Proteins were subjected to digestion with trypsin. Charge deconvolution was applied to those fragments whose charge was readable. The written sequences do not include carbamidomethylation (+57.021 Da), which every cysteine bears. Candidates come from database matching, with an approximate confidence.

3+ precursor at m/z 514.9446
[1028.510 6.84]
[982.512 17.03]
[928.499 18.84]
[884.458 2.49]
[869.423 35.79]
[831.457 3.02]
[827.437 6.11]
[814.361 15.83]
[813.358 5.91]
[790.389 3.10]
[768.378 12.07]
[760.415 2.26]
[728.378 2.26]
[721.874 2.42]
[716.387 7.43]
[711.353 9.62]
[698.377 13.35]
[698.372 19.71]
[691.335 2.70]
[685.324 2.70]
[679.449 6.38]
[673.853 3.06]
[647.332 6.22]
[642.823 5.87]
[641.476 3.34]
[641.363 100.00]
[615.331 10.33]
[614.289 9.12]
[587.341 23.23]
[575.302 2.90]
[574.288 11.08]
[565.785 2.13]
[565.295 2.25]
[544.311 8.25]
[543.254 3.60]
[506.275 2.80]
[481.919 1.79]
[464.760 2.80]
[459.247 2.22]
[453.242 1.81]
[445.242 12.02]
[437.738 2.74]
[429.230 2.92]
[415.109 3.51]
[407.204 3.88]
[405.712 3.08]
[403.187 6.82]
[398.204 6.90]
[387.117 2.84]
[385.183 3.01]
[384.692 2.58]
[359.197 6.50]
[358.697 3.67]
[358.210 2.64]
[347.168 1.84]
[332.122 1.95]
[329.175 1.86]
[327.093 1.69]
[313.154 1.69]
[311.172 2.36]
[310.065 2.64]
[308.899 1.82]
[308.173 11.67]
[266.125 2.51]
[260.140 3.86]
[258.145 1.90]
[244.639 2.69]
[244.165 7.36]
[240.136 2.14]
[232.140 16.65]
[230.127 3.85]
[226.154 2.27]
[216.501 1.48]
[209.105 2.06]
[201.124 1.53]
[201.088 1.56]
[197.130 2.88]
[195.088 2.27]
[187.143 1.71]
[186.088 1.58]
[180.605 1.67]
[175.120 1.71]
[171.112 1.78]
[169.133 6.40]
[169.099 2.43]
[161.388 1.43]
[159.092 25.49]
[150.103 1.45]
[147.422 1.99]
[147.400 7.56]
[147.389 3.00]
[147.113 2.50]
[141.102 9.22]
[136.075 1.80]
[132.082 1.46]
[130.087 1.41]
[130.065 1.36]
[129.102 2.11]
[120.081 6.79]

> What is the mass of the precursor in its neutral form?
From (m/z − 1.00728) × 3 we get 1541.812 Da.

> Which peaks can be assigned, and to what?
147.11 is y1, 244.17 is y2, 358.21 is y3, 445.24 is y4, 544.31 is y5, 641.36 is y6, 827.44 is y7, 928.50 is y8, 209.11 is b2, 459.25 is b4, 230.13 is b4(2+), 615.33 is b6, 308.17 is b6(2+), 716.39 is b7, 358.70 is b7(2+), 129.10 is y1-18, 130.09 is y1-17, 226.15 is y2-18, 405.71 is y7-17(2+), 698.37 is b7-18, 884.46 is b8-18, 587.34 is a6, 240.14 is GVT-18 internal, 258.15 is GVT internal, 398.20 is PVSN internal, 159.09 is W immonium

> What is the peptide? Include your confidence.
HALHGVTWPVSNPK, probability 99%

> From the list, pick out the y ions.
y1, y2, y3, y4, y5, y6, y7 and y8.